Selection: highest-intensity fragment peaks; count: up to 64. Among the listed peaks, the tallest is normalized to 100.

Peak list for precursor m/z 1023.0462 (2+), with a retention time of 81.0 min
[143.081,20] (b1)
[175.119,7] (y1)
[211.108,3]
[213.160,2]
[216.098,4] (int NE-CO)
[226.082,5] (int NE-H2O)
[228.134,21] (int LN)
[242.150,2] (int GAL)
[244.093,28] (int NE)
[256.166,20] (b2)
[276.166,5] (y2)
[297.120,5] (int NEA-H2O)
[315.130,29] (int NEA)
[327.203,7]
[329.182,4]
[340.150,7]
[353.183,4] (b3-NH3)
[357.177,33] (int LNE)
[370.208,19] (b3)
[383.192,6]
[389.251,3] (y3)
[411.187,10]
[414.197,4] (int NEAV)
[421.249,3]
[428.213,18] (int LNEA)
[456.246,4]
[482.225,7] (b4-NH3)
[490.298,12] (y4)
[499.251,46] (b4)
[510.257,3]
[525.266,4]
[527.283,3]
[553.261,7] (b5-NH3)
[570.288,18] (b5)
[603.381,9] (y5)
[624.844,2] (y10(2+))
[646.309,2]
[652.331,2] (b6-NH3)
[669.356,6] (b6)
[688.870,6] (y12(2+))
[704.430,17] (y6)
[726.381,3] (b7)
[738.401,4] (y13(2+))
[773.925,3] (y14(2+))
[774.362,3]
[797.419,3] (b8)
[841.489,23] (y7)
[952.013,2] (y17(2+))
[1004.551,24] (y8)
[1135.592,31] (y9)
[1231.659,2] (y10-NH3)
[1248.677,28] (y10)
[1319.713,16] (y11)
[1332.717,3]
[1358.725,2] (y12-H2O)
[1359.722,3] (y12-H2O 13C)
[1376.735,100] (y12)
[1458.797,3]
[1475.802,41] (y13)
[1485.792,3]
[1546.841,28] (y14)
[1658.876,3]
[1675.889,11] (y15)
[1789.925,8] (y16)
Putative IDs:
1. (carb)-VLNEAVGALMYHTITLTR (near certain, 99%)
Modified residues: carbamylation on the N-terminus
Elemental formula: C90H149N25O27S
Calculated monoisotopic mass: 2044.0775 Da
Error: +0.1 ppm
Protein: C-terminal-binding protein 1 (CTBP1, Q13363)
Species: Homo sapiens

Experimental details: Species: Homo sapiens. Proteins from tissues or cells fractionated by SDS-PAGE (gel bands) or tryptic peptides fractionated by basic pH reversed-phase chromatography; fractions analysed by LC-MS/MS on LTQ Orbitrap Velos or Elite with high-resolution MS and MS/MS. Sample conditions: clinical group: histologically normal; time: adult; material: CD4+ T cells; extract: basic reversed-phase peptide fractionation; method: basic reversed-phase fractionation, LTQ Orbitrap Elite; fraction: 03. The enzyme used for digestion was trypsin. Fragmentation technique: HCD.